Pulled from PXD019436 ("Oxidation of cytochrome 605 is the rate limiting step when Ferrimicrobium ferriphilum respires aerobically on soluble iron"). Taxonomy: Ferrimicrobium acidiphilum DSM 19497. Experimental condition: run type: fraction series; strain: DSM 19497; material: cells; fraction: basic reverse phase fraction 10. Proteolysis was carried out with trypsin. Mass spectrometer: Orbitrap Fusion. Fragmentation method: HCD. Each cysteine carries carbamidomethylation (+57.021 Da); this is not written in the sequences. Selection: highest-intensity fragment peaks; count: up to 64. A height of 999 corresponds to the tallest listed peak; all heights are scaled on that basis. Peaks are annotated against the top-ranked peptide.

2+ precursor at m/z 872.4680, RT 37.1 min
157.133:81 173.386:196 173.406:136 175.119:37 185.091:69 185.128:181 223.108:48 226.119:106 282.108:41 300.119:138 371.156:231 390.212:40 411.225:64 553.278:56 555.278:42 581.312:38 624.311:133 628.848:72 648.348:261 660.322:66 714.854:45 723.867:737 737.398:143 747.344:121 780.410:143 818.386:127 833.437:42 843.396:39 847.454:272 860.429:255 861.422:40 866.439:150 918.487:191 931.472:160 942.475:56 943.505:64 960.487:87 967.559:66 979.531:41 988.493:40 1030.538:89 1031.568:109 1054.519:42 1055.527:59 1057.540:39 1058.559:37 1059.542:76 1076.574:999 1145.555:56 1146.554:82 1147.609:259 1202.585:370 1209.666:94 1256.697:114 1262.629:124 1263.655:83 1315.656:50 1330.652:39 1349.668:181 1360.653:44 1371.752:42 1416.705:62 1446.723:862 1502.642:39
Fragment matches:
- a2, 157.133
- y1, 175.119
- int. PS, 185.091
- b2, 185.128
- int. PSD-H2O, 282.108
- int. PSD, 300.119
- int. PSDA, 371.156
- y3, 390.212
- int. APIE, 411.225
- y4, 553.278
- y5, 624.311
- y13-H2O++, 714.854
- y13++, 723.867
- y6, 737.398
- y14++, 780.410
- y7, 866.439
- y8, 979.531
- y9-H2O, 1058.559
- y9-NH3, 1059.542
- y9, 1076.574
- y10, 1147.609
- y11, 1262.629
- y12, 1349.668
- y13, 1446.723
Peptide candidates:
1) ALLPSDAPIELAYQSR 99%
Molecular formula: C78H126N20O25; Theoretical neutral mass: 1742.9203 Da; Precursor mass error: +0.7 ppm; Protein: Coproporphyrin III ferrochelatase (hemH, A0A0D8FWQ5); Residues: 203-218; Protein's organism: Ferrimicrobium acidiphilum; Stretches of unproven order: A1-L2, Q14-S15